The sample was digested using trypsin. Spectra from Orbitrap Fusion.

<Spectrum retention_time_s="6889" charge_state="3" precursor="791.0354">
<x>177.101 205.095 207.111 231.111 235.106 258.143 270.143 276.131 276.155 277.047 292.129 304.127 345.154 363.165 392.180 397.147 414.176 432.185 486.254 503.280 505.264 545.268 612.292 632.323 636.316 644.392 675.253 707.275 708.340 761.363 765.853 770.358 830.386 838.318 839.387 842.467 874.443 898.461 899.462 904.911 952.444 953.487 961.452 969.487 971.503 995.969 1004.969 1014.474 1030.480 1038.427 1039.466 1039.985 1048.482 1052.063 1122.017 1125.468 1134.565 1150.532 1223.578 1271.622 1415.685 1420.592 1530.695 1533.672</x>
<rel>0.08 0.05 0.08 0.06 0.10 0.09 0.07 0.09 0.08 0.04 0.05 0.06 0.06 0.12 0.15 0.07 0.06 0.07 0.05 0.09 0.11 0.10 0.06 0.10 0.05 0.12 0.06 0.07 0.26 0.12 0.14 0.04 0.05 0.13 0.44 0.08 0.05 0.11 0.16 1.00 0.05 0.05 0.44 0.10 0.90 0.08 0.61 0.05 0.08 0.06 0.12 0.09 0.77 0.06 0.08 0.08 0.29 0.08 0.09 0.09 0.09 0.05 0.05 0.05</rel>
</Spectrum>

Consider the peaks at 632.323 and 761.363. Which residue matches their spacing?
Gap 129.040: glutamate (E), residue mass 129.043.

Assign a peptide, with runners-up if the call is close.
AGFSSIMFDGSHYPIEENIEK, confident, 99%

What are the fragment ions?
{"904.91": "y15++", "971.50": "y8", "1048.48": "b19++", "1004.97": "y17++", "839.39": "y14++", "961.45": "y16++", "1134.57": "y9", "708.34": "y12++", "765.85": "y13++", "761.36": "y6", "1039.47": "b19-H2O++", "363.17": "b4", "632.32": "y5", "545.27": "b6-H2O", "235.11": "internal FS", "258.14": "y2-H2O", "1271.62": "y10", "276.13": "b3", "1415.69": "y12", "503.28": "y4", "276.16": "y2", "177.10": "internal GF-CO", "1122.02": "y19++", "1150.53": "y20++", "207.11": "internal FS-CO", "995.97": "y17-H2O++", "432.19": "b5-H2O", "397.15": "internal DGSH", "345.15": "b4-H2O", "830.39": "y14-H2O++", "636.32": "y10++", "292.13": "internal GFS", "1530.70": "y13", "952.44": "y16-H2O++", "874.44": "y7", "486.25": "y8++", "953.49": "y8-H2O", "205.10": "internal GF"}

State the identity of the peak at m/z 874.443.
Ion y7 is the peak at m/z 874.443: the last 7 residues (IEENIEK), charge 1+.

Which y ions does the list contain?
y2, y4, y5, y6, y7, y8, y9, y10, y12, y13, y14, y15, y16, y17, y19 and y20.

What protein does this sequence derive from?
Class II fructose-1,6-bisphosphate aldolase (fba, A0A3E2VSQ5, Enterocloster citroniae), residues 97 to 117 (other genes whose proteins hold it: 1).

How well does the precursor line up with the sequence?
By calculation the m/z is 791.0352, which means an error of +0.2 ppm.